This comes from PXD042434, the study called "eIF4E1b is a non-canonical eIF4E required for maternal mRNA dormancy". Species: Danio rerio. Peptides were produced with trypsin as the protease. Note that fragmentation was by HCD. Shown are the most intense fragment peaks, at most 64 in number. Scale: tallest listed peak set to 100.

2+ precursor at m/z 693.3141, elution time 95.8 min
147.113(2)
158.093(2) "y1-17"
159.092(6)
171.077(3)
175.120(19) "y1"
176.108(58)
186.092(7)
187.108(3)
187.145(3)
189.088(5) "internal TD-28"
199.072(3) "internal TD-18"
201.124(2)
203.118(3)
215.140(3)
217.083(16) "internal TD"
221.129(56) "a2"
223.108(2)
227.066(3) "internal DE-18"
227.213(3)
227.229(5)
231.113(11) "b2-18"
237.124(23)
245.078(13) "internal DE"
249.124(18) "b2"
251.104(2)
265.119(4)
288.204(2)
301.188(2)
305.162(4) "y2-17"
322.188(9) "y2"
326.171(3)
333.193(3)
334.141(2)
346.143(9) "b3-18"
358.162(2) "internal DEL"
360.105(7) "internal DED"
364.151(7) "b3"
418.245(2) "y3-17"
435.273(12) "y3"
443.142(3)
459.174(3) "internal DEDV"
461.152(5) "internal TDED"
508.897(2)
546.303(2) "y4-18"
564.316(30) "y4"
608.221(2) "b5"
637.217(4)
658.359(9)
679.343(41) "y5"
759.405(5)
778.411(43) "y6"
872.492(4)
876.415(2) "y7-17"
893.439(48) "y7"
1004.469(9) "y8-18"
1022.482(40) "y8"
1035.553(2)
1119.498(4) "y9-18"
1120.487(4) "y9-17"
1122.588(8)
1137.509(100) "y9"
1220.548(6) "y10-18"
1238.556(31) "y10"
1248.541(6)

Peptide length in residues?
11 residues long.

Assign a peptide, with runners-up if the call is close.
FTDEDVDELFR
Assignment confidence: almost certain

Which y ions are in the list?
y1, y2, y3, y4, y5, y6, y7, y8, y9 and y10.